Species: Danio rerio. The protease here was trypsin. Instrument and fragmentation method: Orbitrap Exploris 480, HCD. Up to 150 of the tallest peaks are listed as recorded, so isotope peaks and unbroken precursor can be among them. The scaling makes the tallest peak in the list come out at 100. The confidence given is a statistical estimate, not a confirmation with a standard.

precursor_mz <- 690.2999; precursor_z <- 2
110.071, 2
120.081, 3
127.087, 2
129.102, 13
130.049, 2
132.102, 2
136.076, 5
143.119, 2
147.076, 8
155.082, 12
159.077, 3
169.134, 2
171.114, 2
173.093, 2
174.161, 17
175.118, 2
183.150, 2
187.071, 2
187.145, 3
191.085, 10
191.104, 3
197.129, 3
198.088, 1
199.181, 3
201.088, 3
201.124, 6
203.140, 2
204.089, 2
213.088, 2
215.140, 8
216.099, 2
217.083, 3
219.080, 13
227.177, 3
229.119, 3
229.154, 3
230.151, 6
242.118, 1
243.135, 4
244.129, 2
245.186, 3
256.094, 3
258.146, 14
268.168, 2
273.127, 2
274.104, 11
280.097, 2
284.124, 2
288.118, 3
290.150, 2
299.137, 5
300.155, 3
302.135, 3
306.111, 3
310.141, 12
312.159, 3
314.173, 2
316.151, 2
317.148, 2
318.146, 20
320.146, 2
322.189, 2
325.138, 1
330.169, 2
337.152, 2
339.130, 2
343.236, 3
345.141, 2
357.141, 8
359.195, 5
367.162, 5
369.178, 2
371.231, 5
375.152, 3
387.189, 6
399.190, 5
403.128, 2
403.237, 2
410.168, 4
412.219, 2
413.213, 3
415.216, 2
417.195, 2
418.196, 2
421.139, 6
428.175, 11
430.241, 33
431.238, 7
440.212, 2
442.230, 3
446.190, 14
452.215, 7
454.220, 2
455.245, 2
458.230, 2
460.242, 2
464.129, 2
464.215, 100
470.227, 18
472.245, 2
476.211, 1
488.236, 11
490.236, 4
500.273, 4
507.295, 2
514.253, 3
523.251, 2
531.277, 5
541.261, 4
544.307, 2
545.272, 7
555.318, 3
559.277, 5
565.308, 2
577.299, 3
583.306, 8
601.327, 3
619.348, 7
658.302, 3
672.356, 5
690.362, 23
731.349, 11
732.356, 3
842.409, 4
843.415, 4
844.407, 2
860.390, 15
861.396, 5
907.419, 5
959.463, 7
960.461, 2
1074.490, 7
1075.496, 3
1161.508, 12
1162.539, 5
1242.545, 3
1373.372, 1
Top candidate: M[+15.9949]ASDVEWDPTGR [high, 99%]
Calculated monoisotopic mass: 1378.5823 Da
Precursor mass error: +2.1 ppm
Share of listed intensity explained: 25%
Backbone bonds with an ion: 8 of 11
Source protein: Eukaryotic translation initiation factor 3 subunit B (eif3ba, X1WET9)
Location: 521-532
Species: Danio rerio
Observed mass: 1378.585 Da
Peptide ends: one end was not made by the enzyme
Fragment ions:
- 175.118: y1
- 430.241: y4
- 545.272: y5
- 731.349: y6
- 860.390: y7
- 959.463: y8
- 1074.490: y9
- 1161.508: y10
- 219.080: b2
- 306.111: b3
- 421.139: b4
- 413.213: y4-NH3
- 155.082: b2-CH4SO
- 357.141: b4-CH4SO
- 403.128: b4-H2O
- 191.085: a2
- 658.302: precursor-CH4SO 2+
- 256.094: int ASD-H2O
- 274.104: int ASD
- 284.124: int SDV-H2O
- 302.135: int SDV
- 732.356: y6 iso1
- 861.396: y7 iso1
- 960.461: y8 iso1
- 1075.496: y9 iso1